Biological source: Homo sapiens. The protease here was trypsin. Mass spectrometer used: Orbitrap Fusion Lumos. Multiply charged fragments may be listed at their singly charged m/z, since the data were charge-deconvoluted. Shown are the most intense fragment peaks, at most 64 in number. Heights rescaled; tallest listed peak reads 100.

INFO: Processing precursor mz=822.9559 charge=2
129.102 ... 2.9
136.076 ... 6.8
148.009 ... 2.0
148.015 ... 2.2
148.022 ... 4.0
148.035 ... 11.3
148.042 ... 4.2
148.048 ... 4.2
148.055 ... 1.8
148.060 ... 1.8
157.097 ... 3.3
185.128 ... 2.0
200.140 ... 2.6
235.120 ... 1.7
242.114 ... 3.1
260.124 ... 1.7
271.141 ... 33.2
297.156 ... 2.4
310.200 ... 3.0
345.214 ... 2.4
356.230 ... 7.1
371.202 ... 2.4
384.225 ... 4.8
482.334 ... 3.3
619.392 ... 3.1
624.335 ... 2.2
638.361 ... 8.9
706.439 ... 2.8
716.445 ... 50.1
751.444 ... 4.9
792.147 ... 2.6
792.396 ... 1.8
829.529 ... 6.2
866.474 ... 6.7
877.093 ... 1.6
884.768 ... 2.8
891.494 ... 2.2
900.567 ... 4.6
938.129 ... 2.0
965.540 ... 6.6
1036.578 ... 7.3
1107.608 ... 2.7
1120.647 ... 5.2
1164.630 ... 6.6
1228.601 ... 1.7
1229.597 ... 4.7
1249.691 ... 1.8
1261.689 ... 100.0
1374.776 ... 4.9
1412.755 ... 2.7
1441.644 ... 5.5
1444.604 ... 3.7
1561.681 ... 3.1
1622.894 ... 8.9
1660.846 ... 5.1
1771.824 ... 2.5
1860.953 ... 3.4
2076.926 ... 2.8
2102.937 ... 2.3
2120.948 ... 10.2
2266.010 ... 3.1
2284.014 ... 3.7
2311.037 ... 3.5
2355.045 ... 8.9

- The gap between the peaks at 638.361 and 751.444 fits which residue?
  That is a gap of 113.083, so it matches leucine or isoleucine (L/I) (residue mass 113.084).

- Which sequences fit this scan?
  #1 GVNLPGAAVDLPAVSEK[+8.0142] - 99%

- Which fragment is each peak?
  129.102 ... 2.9 a2
136.076 ... 6.8 none
148.009 ... 2.0 none
148.015 ... 2.2 none
148.022 ... 4.0 none
148.035 ... 11.3 none
148.042 ... 4.2 none
148.048 ... 4.2 none
148.055 ... 1.8 none
148.060 ... 1.8 none
157.097 ... 3.3 b2
185.128 ... 2.0 none
200.140 ... 2.6 none
235.120 ... 1.7 none
242.114 ... 3.1 none
260.124 ... 1.7 none
271.141 ... 33.2 b3
297.156 ... 2.4 int. PGAA
310.200 ... 3.0 none
345.214 ... 2.4 none
356.230 ... 7.1 a4
371.202 ... 2.4 y3
384.225 ... 4.8 b4
482.334 ... 3.3 none
619.392 ... 3.1 none
624.335 ... 2.2 none
638.361 ... 8.9 y6
706.439 ... 2.8 none
716.445 ... 50.1 none
751.444 ... 4.9 y7
792.147 ... 2.6 none
792.396 ... 1.8 none
829.529 ... 6.2 none
866.474 ... 6.7 y8
877.093 ... 1.6 none
884.768 ... 2.8 none
891.494 ... 2.2 none
900.567 ... 4.6 none
938.129 ... 2.0 none
965.540 ... 6.6 y9
1036.578 ... 7.3 y10
1107.608 ... 2.7 y11
1120.647 ... 5.2 none
1164.630 ... 6.6 y12
1228.601 ... 1.7 none
1229.597 ... 4.7 none
1249.691 ... 1.8 none
1261.689 ... 100.0 y13
1374.776 ... 4.9 y14
1412.755 ... 2.7 none
1441.644 ... 5.5 none
1444.604 ... 3.7 none
1561.681 ... 3.1 none
1622.894 ... 8.9 none
1660.846 ... 5.1 none
1771.824 ... 2.5 none
1860.953 ... 3.4 none
2076.926 ... 2.8 none
2102.937 ... 2.3 none
2120.948 ... 10.2 none
2266.010 ... 3.1 none
2284.014 ... 3.7 none
2311.037 ... 3.5 none
2355.045 ... 8.9 none

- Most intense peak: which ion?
  m/z 1261.689 is due to y13, that is, the last 13 residues (PGAAVDLPAVSEK), charge 1+.

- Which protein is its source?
  Pyruvate kinase PKM (PKM, P14618), residues 208 to 224.

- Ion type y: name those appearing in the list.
  y3, y6, y7, y8, y9, y10, y11, y12, y13 and y14.

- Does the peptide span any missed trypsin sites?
  Missed sites: 0.